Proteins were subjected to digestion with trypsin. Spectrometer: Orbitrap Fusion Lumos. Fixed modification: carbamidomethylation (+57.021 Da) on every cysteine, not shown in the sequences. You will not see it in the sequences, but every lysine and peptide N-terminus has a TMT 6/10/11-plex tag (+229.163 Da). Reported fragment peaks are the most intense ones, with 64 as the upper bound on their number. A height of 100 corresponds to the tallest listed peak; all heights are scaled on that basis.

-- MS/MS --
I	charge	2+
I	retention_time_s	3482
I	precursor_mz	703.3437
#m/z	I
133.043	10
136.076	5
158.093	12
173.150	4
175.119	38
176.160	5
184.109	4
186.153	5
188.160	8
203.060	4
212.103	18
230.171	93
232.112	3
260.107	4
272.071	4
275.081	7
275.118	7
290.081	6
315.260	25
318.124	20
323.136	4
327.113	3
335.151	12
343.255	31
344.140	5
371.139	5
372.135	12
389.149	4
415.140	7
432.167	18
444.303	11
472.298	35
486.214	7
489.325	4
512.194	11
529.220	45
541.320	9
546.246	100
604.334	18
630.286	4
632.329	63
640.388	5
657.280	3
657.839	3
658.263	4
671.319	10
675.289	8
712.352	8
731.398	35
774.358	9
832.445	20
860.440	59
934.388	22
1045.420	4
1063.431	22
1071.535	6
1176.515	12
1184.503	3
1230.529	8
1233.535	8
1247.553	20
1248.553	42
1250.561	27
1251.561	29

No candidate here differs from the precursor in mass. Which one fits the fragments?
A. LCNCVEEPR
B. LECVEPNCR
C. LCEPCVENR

B
b and y ions matched to peaks: 3 for A, 13 for B and 5 for C.

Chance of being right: 99%
Interpreted peaks: imm C(cam) at 133.043 | y1-NH3+ at 158.093 | y1+ at 175.119 | int PN-CO at 184.109 | int PN at 212.103 | tag ion at 230.171 | int CV-CO at 232.112 | int CV at 260.107 | int EC-H2O at 272.071 | int NC at 275.081 | int EC at 290.081 | a1+ at 315.260 | y2-NH3+ at 318.124 | y2+ at 335.151 | b1+ at 343.255 | int ECV-H2O at 371.139 | int PNC at 372.135 | int ECV at 389.149 | y3-NH3+ at 432.167 | a2+ at 444.303 | b2+ at 472.298 | y4-NH3+ at 529.220 | y4+ at 546.246 | a3+ at 604.334 | b3+ at 632.329 | y5-H2O+ at 657.280 | y5-NH3+ at 658.263 | y5+ at 675.289 | b4+ at 731.398 | y6+ at 774.358 | a5+ at 832.445 | b5+ at 860.440 | y7+ at 934.388 | y8-H2O+ at 1045.420 | y8+ at 1063.431 | b7+ at 1071.535